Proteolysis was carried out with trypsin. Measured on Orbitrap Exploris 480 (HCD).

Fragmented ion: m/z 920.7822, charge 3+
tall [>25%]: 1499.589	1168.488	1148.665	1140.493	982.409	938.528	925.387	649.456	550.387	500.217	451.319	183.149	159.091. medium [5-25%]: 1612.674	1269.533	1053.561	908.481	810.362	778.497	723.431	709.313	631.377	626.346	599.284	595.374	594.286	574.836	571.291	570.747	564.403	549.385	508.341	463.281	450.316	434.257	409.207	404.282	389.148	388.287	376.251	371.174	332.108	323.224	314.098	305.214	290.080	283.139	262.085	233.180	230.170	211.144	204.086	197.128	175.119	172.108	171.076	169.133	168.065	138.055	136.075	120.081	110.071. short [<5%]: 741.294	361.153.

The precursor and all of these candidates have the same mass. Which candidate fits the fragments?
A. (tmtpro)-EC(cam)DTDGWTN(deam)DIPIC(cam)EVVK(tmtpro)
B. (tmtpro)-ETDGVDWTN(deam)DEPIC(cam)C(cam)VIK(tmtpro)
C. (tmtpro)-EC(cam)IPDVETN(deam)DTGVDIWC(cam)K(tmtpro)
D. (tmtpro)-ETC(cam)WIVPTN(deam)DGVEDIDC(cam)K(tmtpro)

Option A: (tmtpro)-EC(cam)DTDGWTN(deam)DIPIC(cam)EVVK(tmtpro). The number of matched b and y ions is 18 for A, 3 for B, 3 for C and 2 for D.

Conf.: strong
Assigned peaks:
  451.32 y1
  550.39 y2
  982.41 b6
  159.09 W immonium
  1148.67 y7
  925.39 b5
  938.53 y5
  1499.59 b10
  183.15 internal IP-CO
  649.46 y3
  1168.49 b7
  500.22 internal PIC(cam)E
  1140.49 a7
  332.11 internal DTD
  778.50 y4
  305.21 whole tag
  371.17 internal PIC(cam)
  709.31 b3
  211.14 internal IP
  290.08 internal C(cam)E
  389.15 internal C(cam)EV
  434.26 b1
  599.28 internal PIC(cam)EV
  810.36 b4
  574.84 y7^2
  1612.67 b11
  1269.53 b8
  262.09 internal C(cam)E-CO
  314.10 internal DTD-H2O
  594.29 b2
  631.38 y8^2